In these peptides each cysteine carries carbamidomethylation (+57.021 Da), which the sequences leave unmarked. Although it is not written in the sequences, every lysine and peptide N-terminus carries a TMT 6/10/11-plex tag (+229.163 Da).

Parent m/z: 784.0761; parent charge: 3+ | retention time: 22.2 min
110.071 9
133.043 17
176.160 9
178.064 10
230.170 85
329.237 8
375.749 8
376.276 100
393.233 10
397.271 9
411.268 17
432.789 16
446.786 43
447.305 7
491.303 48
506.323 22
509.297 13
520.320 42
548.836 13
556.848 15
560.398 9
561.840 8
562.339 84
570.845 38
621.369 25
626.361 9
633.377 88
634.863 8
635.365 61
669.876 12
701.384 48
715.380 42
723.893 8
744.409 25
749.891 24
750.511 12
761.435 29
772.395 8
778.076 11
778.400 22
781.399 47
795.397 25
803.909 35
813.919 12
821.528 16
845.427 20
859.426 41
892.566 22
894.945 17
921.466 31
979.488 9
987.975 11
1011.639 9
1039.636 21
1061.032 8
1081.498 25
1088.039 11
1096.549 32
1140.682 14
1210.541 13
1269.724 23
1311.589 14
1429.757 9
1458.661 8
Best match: YKAAFTECCQAADK - 0.99
Modified residues: only the fixed ones | Molecular formula: C94[13C]12H167N22[15N]3O30S2 | Error: -0.0 ppm | Explained intensity: 71% | Bonds covered: 13 of 13 | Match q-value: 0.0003 | Precursor neutral mass: 2349.206 Da | Residues the ladder does not order: none
Annotation:
  376.276 y1
  491.303 y2
  562.339 y3
  633.377 y4
  761.435 y5
  921.466 y6
  1081.498 y7
  1210.541 y8
  1311.589 y9
  1458.661 y10
  979.488 y13++
  393.233 b1
  375.749 b2++
  821.528 b3
  411.268 b3++
  892.566 b4
  446.786 b4++
  1039.636 b5
  520.320 b5++
  1140.682 b6
  570.845 b6++
  1269.724 b7
  635.365 b7++
  1429.757 b8
  715.380 b8++
  795.397 b9++
  859.426 b10++
  894.945 b11++
  987.975 b13++
  744.409 y5-NH3
  561.840 b6-H2O++
  626.361 b7-H2O++
  1011.639 a5
  778.076 precursor-H2O+++
  778.400 precursor-NH3+++
  133.043 C(cam) immonium
  230.170 cleaved tag

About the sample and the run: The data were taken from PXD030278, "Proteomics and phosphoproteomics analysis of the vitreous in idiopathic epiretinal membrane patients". The origin of the sample is Homo sapiens. Conditions of this sample: material: vitreous humor. Digestion: trypsin. Instrument: Orbitrap Exploris 480; fragmentation: HCD.